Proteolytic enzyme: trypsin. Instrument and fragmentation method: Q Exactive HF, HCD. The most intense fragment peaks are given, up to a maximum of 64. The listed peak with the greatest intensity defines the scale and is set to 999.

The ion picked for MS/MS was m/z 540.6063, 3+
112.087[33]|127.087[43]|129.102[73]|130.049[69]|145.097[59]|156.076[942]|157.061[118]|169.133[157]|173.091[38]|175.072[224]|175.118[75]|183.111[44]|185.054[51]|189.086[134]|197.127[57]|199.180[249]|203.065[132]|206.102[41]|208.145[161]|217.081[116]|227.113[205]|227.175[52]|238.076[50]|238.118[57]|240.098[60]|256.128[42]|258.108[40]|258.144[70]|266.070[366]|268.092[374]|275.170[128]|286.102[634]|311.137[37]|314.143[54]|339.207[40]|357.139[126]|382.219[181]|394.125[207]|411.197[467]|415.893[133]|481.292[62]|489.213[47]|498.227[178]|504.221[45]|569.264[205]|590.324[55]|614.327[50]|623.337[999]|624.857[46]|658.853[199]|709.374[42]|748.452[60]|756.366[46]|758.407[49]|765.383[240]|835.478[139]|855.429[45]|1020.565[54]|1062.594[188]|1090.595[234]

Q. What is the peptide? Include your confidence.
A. DSTAPQRVPVASPSAH (prob. 90%)

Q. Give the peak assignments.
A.
156.076 y1
227.113 y2
314.143 y3
411.197 y4
206.102 y4^2
498.227 y5
569.264 y6
765.383 y8
1020.565 y10
623.337 y12^2
658.853 y13^2
709.374 y14^2
203.065 b2
756.366 b7
855.429 b8
614.327 y12-H2O^2
185.054 b2-H2O
286.102 b3-H2O
357.139 b4-H2O
175.072 a2
145.097 int(TA-CO)
169.133 int(VP-CO)
173.091 int(TA)
189.086 int(ST)
197.127 int(VP)
238.118 int(ASP-H2O)
256.128 int(ASP)
258.144 int(VAS)
382.219 int(PQR)
112.087 imm R-NH3

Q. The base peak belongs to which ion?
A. That's y12^2 at m/z 623.337, in other words the last 12 residues (PQRVPVASPSAH), charge 2+.